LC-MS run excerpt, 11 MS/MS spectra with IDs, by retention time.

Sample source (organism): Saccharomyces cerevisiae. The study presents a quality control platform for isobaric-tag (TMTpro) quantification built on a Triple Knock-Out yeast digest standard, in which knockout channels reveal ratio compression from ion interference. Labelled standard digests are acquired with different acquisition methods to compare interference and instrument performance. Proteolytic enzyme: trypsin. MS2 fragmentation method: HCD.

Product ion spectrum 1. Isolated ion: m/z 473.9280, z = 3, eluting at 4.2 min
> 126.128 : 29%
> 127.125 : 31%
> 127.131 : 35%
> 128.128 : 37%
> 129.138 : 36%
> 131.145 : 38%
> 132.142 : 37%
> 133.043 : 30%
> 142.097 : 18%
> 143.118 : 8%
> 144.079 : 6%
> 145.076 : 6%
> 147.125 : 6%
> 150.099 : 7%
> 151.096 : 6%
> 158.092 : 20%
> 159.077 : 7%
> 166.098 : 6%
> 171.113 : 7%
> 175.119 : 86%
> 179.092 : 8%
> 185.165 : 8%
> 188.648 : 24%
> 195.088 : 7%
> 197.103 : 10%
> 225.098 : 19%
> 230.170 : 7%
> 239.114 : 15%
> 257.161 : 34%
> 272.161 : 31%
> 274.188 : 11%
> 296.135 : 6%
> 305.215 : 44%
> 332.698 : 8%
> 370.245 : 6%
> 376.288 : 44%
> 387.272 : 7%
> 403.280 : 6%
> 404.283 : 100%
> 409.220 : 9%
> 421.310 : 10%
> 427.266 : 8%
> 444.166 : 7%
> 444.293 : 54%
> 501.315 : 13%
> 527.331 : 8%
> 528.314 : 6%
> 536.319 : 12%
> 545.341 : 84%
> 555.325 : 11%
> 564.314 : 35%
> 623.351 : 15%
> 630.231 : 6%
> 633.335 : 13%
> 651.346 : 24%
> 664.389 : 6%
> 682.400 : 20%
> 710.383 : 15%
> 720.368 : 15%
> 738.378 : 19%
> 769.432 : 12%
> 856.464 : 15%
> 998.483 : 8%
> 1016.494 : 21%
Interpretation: (itraq8)-VC(cam)SSHTGLVR [confident, 99%]
Matched peaks: 175.119 = y1, 274.188 = y2, 387.272 = y3, 444.293 = y4, 545.341 = y5, 682.400 = y6, 769.432 = y7, 856.464 = y8, 1016.494 = y9, 404.283 = b1, 564.314 = b2, 651.346 = b3, 738.378 = b4, 158.092 = y1-NH3, 257.161 = y2-NH3, 370.245 = y3-NH3, 427.266 = y4-NH3, 527.331 = y5-H2O, 528.314 = y5-NH3, 664.389 = y6-H2O, 332.698 = y6-H2O^2+, 998.483 = y9-H2O, 633.335 = b3-H2O, 720.368 = b4-H2O, 376.288 = a1, 536.319 = a2, 710.383 = parent^2+, 143.118 = internal GL-CO, 159.077 = internal TG, 171.113 = internal GL, 197.103 = internal SH-CO, 225.098 = internal SH, 239.114 = internal HT, 272.161 = internal TGL, 296.135 = internal HTG, 409.220 = internal HTGL, 133.043 = immonium C(cam), 305.215 = tag ion

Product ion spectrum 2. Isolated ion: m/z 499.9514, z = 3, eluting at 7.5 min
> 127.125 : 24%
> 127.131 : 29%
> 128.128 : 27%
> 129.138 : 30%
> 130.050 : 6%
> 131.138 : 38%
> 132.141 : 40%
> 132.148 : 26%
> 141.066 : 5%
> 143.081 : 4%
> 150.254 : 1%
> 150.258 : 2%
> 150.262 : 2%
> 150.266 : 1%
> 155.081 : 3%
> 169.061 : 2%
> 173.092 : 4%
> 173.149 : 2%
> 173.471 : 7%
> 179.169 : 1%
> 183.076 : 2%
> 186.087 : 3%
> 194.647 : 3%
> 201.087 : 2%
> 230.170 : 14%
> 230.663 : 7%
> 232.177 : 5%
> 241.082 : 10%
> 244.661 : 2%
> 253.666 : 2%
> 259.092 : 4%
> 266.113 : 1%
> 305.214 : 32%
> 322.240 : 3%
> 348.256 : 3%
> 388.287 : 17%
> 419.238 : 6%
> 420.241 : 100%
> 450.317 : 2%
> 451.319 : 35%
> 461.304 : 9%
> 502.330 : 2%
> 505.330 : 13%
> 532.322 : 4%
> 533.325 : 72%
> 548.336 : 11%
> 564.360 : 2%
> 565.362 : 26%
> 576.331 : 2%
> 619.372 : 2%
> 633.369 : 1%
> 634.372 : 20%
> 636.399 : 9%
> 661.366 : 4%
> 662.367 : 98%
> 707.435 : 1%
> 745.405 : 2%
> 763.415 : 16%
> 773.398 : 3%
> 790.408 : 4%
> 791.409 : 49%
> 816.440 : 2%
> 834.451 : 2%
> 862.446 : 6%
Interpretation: (itraq8)-DLEEAANK(itraq8) [confident, 98%]
Matched peaks: 451.319 = y1, 565.362 = y2, 636.399 = y3, 707.435 = y4, 420.241 = b1, 533.325 = b2, 662.367 = b3, 791.409 = b4, 862.446 = b5, 548.336 = y2-NH3, 619.372 = y3-NH3, 773.398 = b4-H2O, 505.330 = a2, 634.372 = a3, 763.415 = a4, 834.451 = a5, 143.081 = internal AA, 173.092 = internal EA-CO, 183.076 = internal EA-H2O, 186.087 = internal AN, 201.087 = internal EA, 241.082 = internal EE-H2O, 259.092 = internal EE, 305.214 = tag ion

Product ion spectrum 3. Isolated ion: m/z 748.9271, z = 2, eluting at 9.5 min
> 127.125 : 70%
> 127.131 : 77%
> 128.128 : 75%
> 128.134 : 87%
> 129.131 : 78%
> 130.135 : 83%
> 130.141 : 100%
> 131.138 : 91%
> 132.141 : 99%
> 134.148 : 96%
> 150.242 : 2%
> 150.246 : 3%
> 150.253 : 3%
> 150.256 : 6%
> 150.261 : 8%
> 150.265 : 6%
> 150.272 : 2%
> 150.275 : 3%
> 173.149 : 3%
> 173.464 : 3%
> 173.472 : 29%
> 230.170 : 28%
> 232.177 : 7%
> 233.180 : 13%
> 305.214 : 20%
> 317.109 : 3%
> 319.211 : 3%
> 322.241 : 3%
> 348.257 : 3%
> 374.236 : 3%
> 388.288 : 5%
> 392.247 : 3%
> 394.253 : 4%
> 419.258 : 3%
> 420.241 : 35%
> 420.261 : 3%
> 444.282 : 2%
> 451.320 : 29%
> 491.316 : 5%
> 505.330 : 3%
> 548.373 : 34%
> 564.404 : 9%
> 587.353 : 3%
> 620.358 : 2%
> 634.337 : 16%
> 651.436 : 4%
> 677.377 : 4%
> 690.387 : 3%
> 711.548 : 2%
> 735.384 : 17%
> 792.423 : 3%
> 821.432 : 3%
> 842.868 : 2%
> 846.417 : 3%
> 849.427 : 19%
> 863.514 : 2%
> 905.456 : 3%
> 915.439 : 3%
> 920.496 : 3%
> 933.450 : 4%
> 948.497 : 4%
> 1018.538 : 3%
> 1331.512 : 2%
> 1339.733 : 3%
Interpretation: (itraq8)-DVDDPSLK(itraq8) [probable, 90%]
Matched peaks: 451.320 = y1, 564.404 = y2, 651.436 = y3, 863.514 = y5, 420.241 = b1, 634.337 = b3, 846.417 = b5, 933.450 = b6, 915.439 = b6-H2O, 392.247 = a1, 491.316 = a2, 905.456 = a6, 305.214 = tag ion

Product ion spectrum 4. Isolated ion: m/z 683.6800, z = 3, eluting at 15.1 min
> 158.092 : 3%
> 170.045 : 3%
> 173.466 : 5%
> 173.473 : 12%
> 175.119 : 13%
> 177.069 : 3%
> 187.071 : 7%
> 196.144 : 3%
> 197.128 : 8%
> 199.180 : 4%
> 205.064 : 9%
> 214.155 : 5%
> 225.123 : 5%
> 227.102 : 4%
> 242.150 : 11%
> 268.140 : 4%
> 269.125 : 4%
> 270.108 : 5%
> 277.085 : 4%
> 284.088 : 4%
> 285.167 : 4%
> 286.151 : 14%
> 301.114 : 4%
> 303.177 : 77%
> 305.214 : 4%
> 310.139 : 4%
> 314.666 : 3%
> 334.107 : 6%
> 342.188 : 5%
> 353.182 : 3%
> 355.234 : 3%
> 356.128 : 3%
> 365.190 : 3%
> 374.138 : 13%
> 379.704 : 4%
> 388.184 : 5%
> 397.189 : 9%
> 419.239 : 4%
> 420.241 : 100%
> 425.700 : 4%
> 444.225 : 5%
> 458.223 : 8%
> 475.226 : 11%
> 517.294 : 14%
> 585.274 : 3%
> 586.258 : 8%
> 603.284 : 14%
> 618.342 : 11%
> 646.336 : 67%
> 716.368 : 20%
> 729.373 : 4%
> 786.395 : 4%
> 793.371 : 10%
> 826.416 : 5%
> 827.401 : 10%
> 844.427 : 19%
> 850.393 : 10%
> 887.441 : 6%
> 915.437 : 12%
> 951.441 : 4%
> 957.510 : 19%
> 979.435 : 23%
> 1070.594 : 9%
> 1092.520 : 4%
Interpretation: (itraq8)-DPEM(ox)GEIIQLQGDQR [confident, 99%]
Matched peaks: 175.119 = y1, 303.177 = y2, 475.226 = y4, 603.284 = y5, 716.368 = y6, 844.427 = y7, 957.510 = y8, 1070.594 = y9, 420.241 = b1, 517.294 = b2, 646.336 = b3, 793.371 = b4, 850.393 = b5, 979.435 = b6, 1092.520 = b7, 158.092 = y1-NH3, 285.167 = y2-H2O, 286.151 = y2-NH3, 585.274 = y5-H2O, 586.258 = y5-NH3, 826.416 = y7-H2O, 827.401 = y7-NH3, 729.373 = b4-CH4SO, 786.395 = b5-CH4SO, 915.437 = b6-CH4SO, 618.342 = a3, 951.441 = a6, 177.069 = internal M(ox)G-CO, 187.071 = internal GE, 205.064 = internal M(ox)G, 214.155 = internal IQ-CO, 227.102 = internal PE, 242.150 = internal IQ, 277.085 = internal EM(ox), 301.114 = internal QGD, 334.107 = internal EM(ox)G, 355.234 = internal IIQ, 356.128 = internal PEM(ox)-H2O, 374.138 = internal PEM(ox), 305.214 = tag ion

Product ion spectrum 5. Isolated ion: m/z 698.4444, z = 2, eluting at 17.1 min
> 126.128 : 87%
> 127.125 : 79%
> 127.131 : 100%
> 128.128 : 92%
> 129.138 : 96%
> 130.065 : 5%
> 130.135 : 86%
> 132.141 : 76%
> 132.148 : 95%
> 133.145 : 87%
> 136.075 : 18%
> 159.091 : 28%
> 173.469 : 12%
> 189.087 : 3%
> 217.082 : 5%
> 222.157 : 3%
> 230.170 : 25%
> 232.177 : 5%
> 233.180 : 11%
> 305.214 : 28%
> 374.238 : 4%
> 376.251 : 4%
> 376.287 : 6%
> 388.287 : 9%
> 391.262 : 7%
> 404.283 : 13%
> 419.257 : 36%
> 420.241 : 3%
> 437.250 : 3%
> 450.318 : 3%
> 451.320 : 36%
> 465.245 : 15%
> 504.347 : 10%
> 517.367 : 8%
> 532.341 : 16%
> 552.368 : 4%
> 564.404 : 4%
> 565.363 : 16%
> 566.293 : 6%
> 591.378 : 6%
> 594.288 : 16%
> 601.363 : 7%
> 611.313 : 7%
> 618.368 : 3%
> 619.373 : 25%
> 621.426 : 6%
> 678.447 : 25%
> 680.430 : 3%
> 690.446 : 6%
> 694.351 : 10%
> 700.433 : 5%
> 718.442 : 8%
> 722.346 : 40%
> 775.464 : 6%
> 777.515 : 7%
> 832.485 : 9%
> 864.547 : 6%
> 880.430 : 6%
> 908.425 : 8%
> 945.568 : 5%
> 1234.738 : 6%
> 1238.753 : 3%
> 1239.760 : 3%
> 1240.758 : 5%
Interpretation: (itraq8)-NLSVGGLK(itraq8) [confident, 99%]
Matched peaks: 451.320 = y1, 564.404 = y2, 621.426 = y3, 678.447 = y4, 777.515 = y5, 864.547 = y6, 419.257 = b1, 532.341 = b2, 619.373 = b3, 718.442 = b4, 775.464 = b5, 832.485 = b6, 945.568 = b7, 601.363 = b3-H2O, 700.433 = b4-H2O, 391.262 = a1, 504.347 = a2, 591.378 = a3, 690.446 = a4, 305.214 = tag ion

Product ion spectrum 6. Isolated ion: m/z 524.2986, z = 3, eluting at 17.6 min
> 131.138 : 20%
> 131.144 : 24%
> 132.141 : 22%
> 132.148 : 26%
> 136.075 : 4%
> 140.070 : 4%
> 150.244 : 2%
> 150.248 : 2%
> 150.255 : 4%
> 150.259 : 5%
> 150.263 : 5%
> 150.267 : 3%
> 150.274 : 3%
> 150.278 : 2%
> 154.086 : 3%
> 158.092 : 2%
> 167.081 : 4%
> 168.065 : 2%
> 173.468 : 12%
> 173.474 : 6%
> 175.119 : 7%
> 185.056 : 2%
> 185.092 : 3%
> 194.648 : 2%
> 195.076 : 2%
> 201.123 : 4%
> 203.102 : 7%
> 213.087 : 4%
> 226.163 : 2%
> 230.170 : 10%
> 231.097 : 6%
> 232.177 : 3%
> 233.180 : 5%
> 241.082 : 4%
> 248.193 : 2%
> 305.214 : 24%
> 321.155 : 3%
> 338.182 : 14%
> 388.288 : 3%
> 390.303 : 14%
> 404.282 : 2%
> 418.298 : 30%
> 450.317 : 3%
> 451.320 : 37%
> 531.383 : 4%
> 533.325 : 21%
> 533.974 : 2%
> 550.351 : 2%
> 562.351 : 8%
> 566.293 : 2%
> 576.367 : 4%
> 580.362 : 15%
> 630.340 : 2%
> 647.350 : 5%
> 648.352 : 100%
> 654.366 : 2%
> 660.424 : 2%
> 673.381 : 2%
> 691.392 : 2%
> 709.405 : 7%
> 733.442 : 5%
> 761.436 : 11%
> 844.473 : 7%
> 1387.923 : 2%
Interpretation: (itraq8)-LDDLTEEK(itraq8) [probable, 95%]
Matched peaks: 451.320 = y1, 226.163 = y1^2+, 580.362 = y2, 709.405 = y3, 418.298 = b1, 533.325 = b2, 648.352 = b3, 761.436 = b4, 562.351 = y2-H2O, 691.392 = y3-H2O, 630.340 = b3-H2O, 844.473 = b5-H2O, 390.303 = a1, 733.442 = a4, 203.102 = internal TE-CO, 213.087 = internal TE-H2O, 231.097 = internal TE, 305.214 = tag ion

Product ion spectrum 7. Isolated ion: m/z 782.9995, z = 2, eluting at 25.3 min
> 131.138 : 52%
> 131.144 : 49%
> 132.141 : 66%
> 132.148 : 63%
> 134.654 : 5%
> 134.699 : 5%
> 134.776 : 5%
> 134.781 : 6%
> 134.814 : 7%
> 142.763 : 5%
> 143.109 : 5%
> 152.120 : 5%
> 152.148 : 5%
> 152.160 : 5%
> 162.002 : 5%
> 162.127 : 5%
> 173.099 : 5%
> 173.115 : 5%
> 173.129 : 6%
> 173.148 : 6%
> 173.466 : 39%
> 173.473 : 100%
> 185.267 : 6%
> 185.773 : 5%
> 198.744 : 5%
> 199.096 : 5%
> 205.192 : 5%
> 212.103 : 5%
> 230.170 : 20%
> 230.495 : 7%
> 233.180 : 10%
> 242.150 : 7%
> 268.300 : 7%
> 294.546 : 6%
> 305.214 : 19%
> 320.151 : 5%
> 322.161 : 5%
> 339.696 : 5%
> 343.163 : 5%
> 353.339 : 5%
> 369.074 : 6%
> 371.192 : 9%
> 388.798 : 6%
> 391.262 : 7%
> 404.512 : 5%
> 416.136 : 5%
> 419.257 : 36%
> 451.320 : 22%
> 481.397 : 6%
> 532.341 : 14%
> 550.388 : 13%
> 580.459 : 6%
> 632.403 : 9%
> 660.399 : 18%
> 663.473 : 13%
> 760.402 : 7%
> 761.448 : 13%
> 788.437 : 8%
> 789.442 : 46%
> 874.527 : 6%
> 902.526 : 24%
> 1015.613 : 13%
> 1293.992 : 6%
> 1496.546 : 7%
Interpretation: (itraq8)-NLQEIIVK(itraq8) [confident, 99%]
Matched peaks: 451.320 = y1, 550.388 = y2, 663.473 = y3, 419.257 = b1, 532.341 = b2, 660.399 = b3, 789.442 = b4, 902.526 = b5, 1015.613 = b6, 391.262 = a1, 632.403 = a3, 761.448 = a4, 874.527 = a5, 371.192 = internal LQE, 305.214 = tag ion

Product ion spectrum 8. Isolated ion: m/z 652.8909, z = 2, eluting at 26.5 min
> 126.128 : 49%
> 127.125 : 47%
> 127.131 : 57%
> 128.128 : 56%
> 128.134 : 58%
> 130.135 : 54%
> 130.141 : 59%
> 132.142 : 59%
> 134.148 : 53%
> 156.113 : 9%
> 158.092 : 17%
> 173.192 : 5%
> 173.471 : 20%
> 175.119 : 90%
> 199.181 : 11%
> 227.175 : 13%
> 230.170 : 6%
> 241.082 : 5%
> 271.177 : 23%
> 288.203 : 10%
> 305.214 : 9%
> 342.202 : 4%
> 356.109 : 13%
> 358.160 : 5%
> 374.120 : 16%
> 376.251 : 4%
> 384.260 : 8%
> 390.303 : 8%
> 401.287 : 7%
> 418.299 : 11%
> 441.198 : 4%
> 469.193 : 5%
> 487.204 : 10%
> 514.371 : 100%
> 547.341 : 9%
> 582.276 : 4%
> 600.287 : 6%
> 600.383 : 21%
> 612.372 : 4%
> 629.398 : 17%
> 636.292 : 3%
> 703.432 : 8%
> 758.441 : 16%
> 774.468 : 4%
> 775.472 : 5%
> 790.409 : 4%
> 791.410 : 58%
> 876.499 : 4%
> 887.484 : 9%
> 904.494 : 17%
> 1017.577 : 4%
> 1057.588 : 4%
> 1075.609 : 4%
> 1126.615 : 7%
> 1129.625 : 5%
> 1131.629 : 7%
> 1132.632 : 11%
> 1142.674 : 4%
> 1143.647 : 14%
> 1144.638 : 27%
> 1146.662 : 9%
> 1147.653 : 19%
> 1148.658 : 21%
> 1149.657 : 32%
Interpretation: (itraq8)-IEEDLLLR [confident, 99%]
Matched peaks: 175.119 = y1, 288.203 = y2, 401.287 = y3, 514.371 = y4, 629.398 = y5, 758.441 = y6, 887.484 = y7, 418.299 = b1, 547.341 = b2, 791.410 = b4, 904.494 = b5, 1017.577 = b6, 158.092 = y1-NH3, 271.177 = y2-NH3, 384.260 = y3-NH3, 612.372 = y5-NH3, 390.303 = a1, 876.499 = a5, 342.202 = internal DLL, 356.109 = internal EED-H2O, 358.160 = internal EDL, 374.120 = internal EED, 487.204 = internal EEDL, 305.214 = tag ion

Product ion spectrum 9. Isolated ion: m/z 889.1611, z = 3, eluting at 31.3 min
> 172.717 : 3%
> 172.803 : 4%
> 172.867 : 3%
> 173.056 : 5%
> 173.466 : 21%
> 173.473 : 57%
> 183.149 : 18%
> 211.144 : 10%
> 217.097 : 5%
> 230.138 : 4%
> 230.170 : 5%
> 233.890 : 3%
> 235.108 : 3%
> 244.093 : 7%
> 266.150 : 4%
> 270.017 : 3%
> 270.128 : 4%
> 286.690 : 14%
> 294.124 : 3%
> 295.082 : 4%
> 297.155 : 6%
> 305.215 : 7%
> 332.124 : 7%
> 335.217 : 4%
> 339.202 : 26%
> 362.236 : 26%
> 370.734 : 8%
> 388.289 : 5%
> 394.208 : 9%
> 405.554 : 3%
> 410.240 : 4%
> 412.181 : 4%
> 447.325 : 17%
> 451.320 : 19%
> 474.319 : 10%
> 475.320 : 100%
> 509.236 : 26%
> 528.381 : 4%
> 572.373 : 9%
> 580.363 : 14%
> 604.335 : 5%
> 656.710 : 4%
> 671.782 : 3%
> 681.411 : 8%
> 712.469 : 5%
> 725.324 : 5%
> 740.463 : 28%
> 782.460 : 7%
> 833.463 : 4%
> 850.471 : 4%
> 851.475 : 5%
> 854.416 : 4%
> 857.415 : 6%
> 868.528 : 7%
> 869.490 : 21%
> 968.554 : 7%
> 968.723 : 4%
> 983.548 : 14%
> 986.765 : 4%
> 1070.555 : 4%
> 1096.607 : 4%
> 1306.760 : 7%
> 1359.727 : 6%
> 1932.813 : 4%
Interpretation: (itraq8)-GLPPAQDFSAAPIQVSTTEK(itraq8) [confident, 99%]
Matched peaks: 451.320 = y1, 580.363 = y2, 681.411 = y3, 782.460 = y4, 869.490 = y5, 968.554 = y6, 1306.760 = y9, 362.236 = b1, 475.320 = b2, 572.373 = b3, 740.463 = b5, 868.528 = b6, 983.548 = b7, 1359.727 = b11, 833.463 = y13-NH3^2+, 447.325 = a2, 712.469 = a5, 183.149 = internal LP-CO, 211.144 = internal LP, 217.097 = internal FS-H2O, 235.108 = internal FS, 244.093 = internal QD, 266.150 = internal PPA, 297.155 = internal PAQ, 339.202 = internal PIQ, 394.208 = internal PPAQ, 410.240 = internal APIQ, 412.181 = internal PAQD, 509.236 = internal PPAQD, 305.215 = tag ion

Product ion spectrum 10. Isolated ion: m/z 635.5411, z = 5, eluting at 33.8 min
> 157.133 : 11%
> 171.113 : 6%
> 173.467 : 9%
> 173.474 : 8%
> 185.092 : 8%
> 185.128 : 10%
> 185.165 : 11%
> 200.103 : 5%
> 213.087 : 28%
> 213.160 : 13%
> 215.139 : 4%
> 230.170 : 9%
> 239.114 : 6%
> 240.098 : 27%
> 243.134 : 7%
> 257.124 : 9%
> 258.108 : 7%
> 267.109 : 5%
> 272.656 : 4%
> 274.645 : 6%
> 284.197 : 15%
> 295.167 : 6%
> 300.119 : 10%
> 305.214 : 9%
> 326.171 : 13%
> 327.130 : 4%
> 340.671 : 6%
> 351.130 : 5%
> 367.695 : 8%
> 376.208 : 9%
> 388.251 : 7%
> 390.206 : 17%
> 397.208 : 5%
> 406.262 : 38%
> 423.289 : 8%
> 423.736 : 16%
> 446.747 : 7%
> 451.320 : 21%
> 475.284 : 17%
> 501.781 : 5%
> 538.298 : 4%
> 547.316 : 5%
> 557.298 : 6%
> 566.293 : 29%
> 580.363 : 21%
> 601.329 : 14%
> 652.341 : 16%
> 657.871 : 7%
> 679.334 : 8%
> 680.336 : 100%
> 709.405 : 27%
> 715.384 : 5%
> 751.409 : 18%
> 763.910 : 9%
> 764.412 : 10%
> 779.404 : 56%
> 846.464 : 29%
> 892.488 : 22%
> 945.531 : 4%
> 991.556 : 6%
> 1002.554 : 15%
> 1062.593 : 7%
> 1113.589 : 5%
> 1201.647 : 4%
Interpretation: (itraq8)-TC(cam)NVLVAIEQQSPDIAQGVHEEK(itraq8) [confident, 99%]
Matched peaks: 451.320 = y1, 580.363 = y2, 709.405 = y3, 846.464 = y4, 423.736 = y4^2+, 945.531 = y5, 1002.554 = y6, 501.781 = y6^2+, 1201.647 = y8, 601.329 = y8^2+, 657.871 = y9^2+, 715.384 = y10^2+, 763.910 = y11^2+, 406.262 = b1, 566.293 = b2, 680.336 = b3, 779.404 = b4, 892.488 = b5, 991.556 = b6, 1062.593 = b7, 1113.589 = y7-NH3, 557.298 = y7-NH3^2+, 538.298 = a2, 652.341 = a3, 751.409 = a4, 157.133 = internal AI-CO, 171.113 = internal VA, 185.092 = internal SP, 185.128 = internal AI, 185.165 = internal VL-CO, 200.103 = internal AQ, 213.087 = internal PD, 213.160 = internal VL, 215.139 = internal IE-CO, 239.114 = internal HE-CO, 240.098 = internal EQ-H2O, 243.134 = internal IE, 257.124 = internal QQ, 258.108 = internal EQ, 267.109 = internal HE, 284.197 = internal LVA, 300.119 = internal SPD, 326.171 = internal PDI, 397.208 = internal PDIA, 305.214 = tag ion, 764.412 = y11^2+ M+1

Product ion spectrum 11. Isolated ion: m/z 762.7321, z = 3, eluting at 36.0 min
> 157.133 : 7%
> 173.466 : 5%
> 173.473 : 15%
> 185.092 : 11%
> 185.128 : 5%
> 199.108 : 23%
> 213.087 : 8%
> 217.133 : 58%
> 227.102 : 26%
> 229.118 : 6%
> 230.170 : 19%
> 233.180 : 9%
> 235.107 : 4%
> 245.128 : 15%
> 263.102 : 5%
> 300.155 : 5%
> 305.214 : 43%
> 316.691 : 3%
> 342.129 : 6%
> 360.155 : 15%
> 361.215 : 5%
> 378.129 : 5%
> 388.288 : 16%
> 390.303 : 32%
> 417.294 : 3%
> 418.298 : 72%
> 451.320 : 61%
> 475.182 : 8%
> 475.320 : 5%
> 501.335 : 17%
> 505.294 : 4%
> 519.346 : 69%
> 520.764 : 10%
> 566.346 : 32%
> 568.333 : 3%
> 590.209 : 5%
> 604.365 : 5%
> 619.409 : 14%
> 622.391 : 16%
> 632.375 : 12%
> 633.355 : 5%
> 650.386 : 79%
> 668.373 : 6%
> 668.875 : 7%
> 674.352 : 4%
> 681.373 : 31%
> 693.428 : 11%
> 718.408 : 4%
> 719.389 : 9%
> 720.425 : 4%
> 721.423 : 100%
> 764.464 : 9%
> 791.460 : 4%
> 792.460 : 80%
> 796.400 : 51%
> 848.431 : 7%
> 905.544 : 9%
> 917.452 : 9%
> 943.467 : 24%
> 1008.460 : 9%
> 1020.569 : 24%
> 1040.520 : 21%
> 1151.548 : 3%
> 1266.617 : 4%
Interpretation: (itraq8)-ITMAAIDPEPFDDDK(itraq8) [confident, 99%]
Matched peaks: 451.320 = y1, 566.346 = y2, 681.373 = y3, 796.400 = y4, 943.467 = y5, 1040.520 = y6, 520.764 = y6^2+, 1266.617 = y8, 418.298 = b1, 519.346 = b2, 650.386 = b3, 721.423 = b4, 792.460 = b5, 905.544 = b6, 1020.569 = b7, 1151.548 = y7-H2O, 501.335 = b2-H2O, 632.375 = b3-H2O, 390.303 = a1, 622.391 = a3, 693.428 = a4, 764.464 = a5, 157.133 = internal AI-CO, 185.092 = internal DP-CO, 185.128 = internal AI, 199.108 = internal PE-CO, 213.087 = internal DP, 217.133 = internal PF-CO, 227.102 = internal PE, 229.118 = internal ID, 235.107 = internal FD-CO, 245.128 = internal PF, 263.102 = internal FD, 300.155 = internal AID, 342.129 = internal DPE, 360.155 = internal PFD, 378.129 = internal FDD, 475.182 = internal PFDD, 590.209 = internal PFDDD, 305.214 = tag ion